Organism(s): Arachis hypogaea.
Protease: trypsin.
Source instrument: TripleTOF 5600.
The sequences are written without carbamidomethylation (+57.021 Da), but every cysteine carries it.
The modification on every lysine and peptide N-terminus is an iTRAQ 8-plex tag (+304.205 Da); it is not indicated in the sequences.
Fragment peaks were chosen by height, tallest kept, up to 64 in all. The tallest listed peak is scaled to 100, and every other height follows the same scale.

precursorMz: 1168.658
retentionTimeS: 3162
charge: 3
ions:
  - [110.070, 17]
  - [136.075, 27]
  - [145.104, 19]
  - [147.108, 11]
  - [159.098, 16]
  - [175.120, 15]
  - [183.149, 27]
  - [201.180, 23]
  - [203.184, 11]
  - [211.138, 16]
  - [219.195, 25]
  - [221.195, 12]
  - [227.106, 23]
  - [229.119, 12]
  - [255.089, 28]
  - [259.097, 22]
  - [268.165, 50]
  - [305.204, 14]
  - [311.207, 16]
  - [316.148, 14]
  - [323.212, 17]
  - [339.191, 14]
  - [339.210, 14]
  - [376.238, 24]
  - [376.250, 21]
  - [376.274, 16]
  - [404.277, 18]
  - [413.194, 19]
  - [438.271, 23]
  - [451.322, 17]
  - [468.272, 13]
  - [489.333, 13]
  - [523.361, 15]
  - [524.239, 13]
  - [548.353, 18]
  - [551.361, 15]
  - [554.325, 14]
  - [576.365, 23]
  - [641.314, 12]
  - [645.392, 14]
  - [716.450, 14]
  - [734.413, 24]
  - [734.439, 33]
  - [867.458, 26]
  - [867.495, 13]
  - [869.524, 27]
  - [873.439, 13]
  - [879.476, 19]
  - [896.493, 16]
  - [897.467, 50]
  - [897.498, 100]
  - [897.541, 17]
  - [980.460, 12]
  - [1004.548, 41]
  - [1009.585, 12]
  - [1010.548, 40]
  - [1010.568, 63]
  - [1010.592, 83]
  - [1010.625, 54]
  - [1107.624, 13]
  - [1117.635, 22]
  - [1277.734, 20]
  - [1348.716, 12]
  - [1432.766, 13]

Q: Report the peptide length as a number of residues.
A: The peptide has 28 residues.

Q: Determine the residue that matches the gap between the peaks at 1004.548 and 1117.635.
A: Observed 113.087, residue mass 113.084, matched to leucine or isoleucine (L/I).

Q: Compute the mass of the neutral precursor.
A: It comes to 3502.952 Da, via (m/z − 1.00728) × 3.

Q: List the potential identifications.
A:
1. ALSSAYLPIGAVLVSPEVSEVIHSQSNK (99%)

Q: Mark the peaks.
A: 110.070: imm H, 136.075: imm Y, 268.165: internal PIG, 376.250: b_1, 438.271: internal PIGAV, 451.322: y_1, 489.333: b_2, 551.361: internal PIGAVL, 576.365: b_3, 641.314: internal PEVSEV, 645.392: b_4-H2O, 734.439: b_5, 867.495: y_5, 879.476: y_13++, 897.498: b_6, 1004.548: y_6, 1010.592: b_7, 1107.624: b_8, 1117.635: y_7, 1277.734: b_10, 1432.766: y_10

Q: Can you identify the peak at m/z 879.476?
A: m/z 879.476 corresponds to y_13++, i.e. the last 13 residues (PEVSEVIHSQSNK), charge 2+.